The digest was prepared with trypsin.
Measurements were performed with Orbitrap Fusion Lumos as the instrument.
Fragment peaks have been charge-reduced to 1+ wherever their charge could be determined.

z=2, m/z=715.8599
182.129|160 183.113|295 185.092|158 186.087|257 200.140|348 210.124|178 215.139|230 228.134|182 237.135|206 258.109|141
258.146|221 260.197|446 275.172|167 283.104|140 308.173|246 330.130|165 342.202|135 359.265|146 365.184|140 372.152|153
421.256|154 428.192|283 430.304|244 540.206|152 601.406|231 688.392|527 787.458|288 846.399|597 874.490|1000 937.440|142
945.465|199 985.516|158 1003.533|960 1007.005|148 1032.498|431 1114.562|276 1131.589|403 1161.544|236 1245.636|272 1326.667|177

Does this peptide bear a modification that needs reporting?
No modification to report.

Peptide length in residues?
13 amino acid residues.

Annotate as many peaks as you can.
ion	m/z
b(2)	186.087
QE internal	258.109
y(2)	260.197
b(3)-NH3	283.104
EEA internal	330.130
y(3)	359.265
NQE internal	372.152
b(4)	428.192
y(4)	430.304
b(5)-NH3	540.206
y(6)	688.392
y(7)	787.458
y(8)	874.490
y(9)-H2O	985.516
y(9)	1003.533
y(10)-NH3	1114.562
y(10)	1131.589
y(11)	1245.636

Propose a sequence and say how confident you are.
NANQESVEEAVLK
Match probability: 0.99

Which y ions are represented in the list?
y2, y3, y4, y6, y7, y8, y9, y10 and y11.